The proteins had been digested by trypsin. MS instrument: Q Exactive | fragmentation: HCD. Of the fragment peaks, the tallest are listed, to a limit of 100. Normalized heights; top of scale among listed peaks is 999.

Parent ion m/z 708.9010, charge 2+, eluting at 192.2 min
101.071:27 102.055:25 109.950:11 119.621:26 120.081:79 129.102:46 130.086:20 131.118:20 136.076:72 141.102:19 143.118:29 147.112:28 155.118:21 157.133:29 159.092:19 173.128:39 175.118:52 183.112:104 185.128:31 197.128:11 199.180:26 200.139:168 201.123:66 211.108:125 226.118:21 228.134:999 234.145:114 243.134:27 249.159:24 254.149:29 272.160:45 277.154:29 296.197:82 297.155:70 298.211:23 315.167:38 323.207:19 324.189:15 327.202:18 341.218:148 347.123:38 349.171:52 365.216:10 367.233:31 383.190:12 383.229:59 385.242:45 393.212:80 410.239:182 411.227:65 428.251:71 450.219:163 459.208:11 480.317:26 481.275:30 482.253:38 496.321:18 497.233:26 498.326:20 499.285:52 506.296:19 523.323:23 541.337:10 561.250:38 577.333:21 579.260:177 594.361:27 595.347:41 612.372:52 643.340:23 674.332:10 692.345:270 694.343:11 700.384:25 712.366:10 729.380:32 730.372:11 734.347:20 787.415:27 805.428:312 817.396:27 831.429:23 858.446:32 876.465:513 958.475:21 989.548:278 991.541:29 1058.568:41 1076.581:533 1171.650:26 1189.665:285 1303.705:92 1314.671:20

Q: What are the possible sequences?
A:
  INLSLALLETDSK | confident, 99%

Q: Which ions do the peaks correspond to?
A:
- y_1, 147.112
- y_2, 234.145
- y_3, 349.171
- y_4, 450.219
- y_5, 579.260
- y_6, 692.345
- y_7, 805.428
- y_8, 876.465
- y_9, 989.548
- y_10, 1076.581
- y_11, 1189.665
- y_12, 1303.705
- b_2, 228.134
- b_3, 341.218
- b_4, 428.251
- b_5, 541.337
- b_6, 612.372
- y_1-H2O, 129.102
- y_1-NH3, 130.086
- y_5-H2O, 561.250
- y_6-H2O, 674.332
- y_7-H2O, 787.415
- y_10-H2O, 1058.568
- y_11-H2O, 1171.650
- b_2-NH3, 211.108
- b_3-H2O, 323.207
- b_3-NH3, 324.189
- b_4-H2O, 410.239
- b_4-NH3, 411.227
- b_5-H2O, 523.323
- b_6-H2O, 594.361
- a_2, 200.139
- prec-NH3²⁺, 700.384
- int LA-CO, 157.133
- int LS-CO, 173.128
- int LS-H2O, 183.112
- int LA, 185.128
- int LS, 201.123
- int LE, 243.134
- int SLA-H2O, 254.149
- int SLA, 272.160
- int NLS-H2O, 297.155
- int LAL, 298.211
- int NLS, 315.167
- int LSLA, 385.242
- int LETD, 459.208
- imm. E, 102.055

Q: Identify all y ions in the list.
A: y1, y2, y3, y4, y5, y6, y7, y8, y9, y10, y11 and y12.

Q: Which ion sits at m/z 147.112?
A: The ion at m/z 147.112 is y_1, corresponding to the last residue (K), charge 1+.

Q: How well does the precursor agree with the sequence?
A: With a calculated m/z of 708.9009, the error comes to +0.2 ppm.

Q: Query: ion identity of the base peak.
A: The signal at m/z 228.134 is annotated b_2: the first 2 residues (IN), charge 1+.